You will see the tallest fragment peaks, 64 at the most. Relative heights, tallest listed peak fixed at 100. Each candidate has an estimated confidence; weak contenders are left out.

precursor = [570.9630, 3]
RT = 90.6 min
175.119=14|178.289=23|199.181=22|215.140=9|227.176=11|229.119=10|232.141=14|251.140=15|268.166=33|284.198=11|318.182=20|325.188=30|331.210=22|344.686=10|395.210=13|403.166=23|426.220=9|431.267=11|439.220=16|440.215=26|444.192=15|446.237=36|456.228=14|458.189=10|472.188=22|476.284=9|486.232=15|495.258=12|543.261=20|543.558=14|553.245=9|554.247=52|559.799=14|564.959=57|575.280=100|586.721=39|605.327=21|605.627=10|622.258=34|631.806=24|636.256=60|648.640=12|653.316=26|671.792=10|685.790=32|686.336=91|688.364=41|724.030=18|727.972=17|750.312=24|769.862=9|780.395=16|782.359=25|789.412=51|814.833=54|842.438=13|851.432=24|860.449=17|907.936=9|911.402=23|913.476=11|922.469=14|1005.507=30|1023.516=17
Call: FGLLGYEAATLEDVGR [99%]
Mods: none
Formula: C77H119N19O25
Error: +2.8 ppm
Intensity explained: 38%
Bonds covered: 11 of 15
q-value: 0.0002
Source protein: RNA polymerase sigma factor RpoS (rpoS, P13445)
Protein positions: 278-293
Taxon: Escherichia coli
Precursor neutral mass: 1709.867 Da
Interpreted peaks: y5 = 575.280; precursor-H2O(3+) = 564.959; y7 = 789.412; y6 = 688.364; y4 = 446.237; b10-H2O = 1005.507; y12-H2O(2+) = 631.806; b8 = 851.432; y3 = 331.210; b3 = 318.182; y8 = 860.449; b10 = 1023.516; b7 = 780.395; y1 = 175.119; y2 = 232.141; b9 = 922.469; y8-H2O = 842.438; y7(2+) = 395.210; y9-H2O = 913.476; internal GLL = 284.198; b4 = 431.267; y6(2+) = 344.686

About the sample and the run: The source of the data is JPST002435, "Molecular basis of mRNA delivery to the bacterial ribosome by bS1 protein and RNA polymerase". In terms of species, the sample is from Escherichia coli. Recorded for this sample: fraction: peptide SEC fraction 9. Proteins were subjected to digestion with trypsin. The mass spectrometer used was Orbitrap Fusion Lumos, with HCD as the fragmentation method.